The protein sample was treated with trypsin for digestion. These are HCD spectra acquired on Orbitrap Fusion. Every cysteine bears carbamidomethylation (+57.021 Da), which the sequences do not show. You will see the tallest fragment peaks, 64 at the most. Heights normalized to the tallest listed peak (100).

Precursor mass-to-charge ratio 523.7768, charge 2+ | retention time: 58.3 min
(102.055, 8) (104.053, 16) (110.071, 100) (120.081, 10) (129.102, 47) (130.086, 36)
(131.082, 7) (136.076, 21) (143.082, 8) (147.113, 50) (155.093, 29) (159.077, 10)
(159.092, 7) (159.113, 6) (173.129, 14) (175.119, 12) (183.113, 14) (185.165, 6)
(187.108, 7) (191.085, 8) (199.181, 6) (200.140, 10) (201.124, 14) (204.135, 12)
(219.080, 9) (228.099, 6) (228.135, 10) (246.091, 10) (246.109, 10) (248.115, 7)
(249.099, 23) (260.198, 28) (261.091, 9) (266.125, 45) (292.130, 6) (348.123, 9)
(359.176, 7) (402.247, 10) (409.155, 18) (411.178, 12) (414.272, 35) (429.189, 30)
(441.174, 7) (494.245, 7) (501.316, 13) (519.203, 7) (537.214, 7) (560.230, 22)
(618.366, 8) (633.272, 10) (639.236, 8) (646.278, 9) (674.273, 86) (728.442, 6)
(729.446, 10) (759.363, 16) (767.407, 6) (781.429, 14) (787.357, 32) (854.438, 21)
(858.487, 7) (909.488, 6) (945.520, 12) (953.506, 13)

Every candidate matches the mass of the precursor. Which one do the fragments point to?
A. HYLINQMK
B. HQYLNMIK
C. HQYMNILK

Option C, HQYMNILK.

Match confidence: very high, 99%
Interpreted peaks: 104.053 -> M immonium, 110.071 -> H immonium, 129.102 -> y1-H2O, 130.086 -> y1-NH3, 136.076 -> Y immonium, 147.113 -> y1, 200.140 -> internal NI-CO, 228.135 -> internal NI, 246.091 -> internal MN, 248.115 -> b2-H2O, 249.099 -> b2-NH3, 260.198 -> y2, 266.125 -> b2, 292.130 -> internal QY, 359.176 -> internal MNI, 409.155 -> internal YMN, 411.178 -> b3-H2O, 429.189 -> b3, 537.214 -> internal QYMN, 560.230 -> b4, 618.366 -> y5, 646.278 -> a5, 674.273 -> b5, 759.363 -> a6, 781.429 -> y6, 787.357 -> b6, 909.488 -> y7